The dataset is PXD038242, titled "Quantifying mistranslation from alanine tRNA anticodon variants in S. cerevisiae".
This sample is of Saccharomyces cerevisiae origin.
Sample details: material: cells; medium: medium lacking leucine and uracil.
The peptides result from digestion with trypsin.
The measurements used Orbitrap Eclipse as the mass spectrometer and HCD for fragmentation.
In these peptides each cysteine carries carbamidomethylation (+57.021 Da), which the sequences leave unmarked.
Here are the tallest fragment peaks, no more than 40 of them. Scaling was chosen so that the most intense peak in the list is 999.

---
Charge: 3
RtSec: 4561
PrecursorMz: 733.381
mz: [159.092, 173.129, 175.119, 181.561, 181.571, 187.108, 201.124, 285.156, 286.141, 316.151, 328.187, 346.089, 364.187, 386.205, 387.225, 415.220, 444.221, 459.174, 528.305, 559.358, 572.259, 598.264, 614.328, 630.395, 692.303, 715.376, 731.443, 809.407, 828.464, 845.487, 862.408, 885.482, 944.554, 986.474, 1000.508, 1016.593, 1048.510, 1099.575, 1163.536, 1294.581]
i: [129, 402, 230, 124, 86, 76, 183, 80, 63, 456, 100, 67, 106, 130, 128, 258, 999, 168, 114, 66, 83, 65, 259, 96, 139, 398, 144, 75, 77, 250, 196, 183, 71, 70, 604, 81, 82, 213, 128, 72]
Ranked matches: {"SIDVILDDDLVDK[+42.0106]TK[+42.0106]PGDR": "90%"}
Molecular formula: C94H156N24O36; Theoretical neutral mass: 2197.1114 Da; Cleavages seen: 12 of 18; Source protein: DNA replication licensing factor MCM3 (MCM3, P24279); Organism: Saccharomyces cerevisiae; Neutral mass: 2197.121 Da; Residues whose order the peaks leave open: S1-I2, L6-D9, P16-D18
Assigned peaks:
173.129: a2
175.119: y1
201.124: b2
286.141: DK[+42.0106] internal
316.151: b3
328.187: IDV internal
346.089: DDD internal
387.225: a4
415.220: b4
444.221: y4
459.174: LDDD internal
528.305: b5
614.328: y5
715.376: y6
885.482: y7
986.474: b9
1000.508: y8
1099.575: y9